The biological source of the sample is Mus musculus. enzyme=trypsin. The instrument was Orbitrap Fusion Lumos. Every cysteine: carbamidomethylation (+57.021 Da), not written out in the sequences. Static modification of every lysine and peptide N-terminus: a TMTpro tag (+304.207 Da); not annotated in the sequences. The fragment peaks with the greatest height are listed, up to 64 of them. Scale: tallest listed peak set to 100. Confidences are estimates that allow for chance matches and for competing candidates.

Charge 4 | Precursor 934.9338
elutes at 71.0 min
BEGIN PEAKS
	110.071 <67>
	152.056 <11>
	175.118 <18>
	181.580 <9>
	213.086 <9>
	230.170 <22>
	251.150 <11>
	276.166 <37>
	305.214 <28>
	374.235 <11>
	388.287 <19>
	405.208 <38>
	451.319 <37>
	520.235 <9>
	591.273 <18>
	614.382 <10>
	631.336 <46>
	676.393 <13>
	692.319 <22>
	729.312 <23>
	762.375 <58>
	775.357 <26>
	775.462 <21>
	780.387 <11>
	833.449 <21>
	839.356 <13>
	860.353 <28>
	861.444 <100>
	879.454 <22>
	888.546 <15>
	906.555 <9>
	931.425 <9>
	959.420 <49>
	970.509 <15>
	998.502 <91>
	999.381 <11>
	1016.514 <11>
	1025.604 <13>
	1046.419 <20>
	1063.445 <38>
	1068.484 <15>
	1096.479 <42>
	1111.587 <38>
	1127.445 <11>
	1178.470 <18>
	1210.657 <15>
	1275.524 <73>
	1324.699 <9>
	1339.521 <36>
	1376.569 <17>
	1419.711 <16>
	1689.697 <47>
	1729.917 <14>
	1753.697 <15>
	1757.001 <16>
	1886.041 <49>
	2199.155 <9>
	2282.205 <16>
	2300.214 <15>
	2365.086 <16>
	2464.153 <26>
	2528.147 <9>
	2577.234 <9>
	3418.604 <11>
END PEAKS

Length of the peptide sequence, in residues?
26 residues.

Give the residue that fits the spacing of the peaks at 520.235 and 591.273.
A difference of 71.038 is observed; it matches alanine (A), residue mass 71.037.

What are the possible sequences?
S[+79.9663]QEMVHLVNKEPSETPDQCM[+15.9949]TADETR, 99%

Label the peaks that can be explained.
mz,ion
861.444,b5-H3PO4
998.502,b6-H3PO4
1275.524,y11-CH4SO
110.071,imm H
762.375,b4-H3PO4
1886.041,b11-H3PO4
959.420,b5
1689.697,y15-CH4SO
631.336,b3-H3PO4
1096.479,b6
405.208,y3
1111.587,b7-H3PO4
1063.445,y9-CH4SO
276.166,y2
1339.521,y11
860.353,b4
305.214,intact tag
775.357,y7-CH4SO
2464.153,y19-CH4SO
729.312,b3
692.319,y6
775.462,VNKE internal
591.273,y5
175.118,y1
1178.470,y10-CH4SO
1376.569,y12-CH4SO
1757.001,b10-H3PO4
2365.086,y18-CH4SO
2300.214,b15-H3PO4
1753.697,y15
1210.657,b8-H3PO4
1068.484,a6
676.393,NKE internal
839.356,y7
251.150,HL internal
999.381,y8
1127.445,y9
2577.234,y20-CH4SO
931.425,a5
2528.147,y19
1324.699,b9-H3PO4
520.235,y4
2199.155,b14-H3PO4
213.086,PD internal

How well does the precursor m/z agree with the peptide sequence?
With a calculated m/z of 934.9342, the error comes to -0.4 ppm.

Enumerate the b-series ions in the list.
b3, b4, b5 and b6.

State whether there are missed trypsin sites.
The peptide has 1, after K10.

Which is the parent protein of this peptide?
CD44 antigen (Cd44, P15379), residues 742 to 767.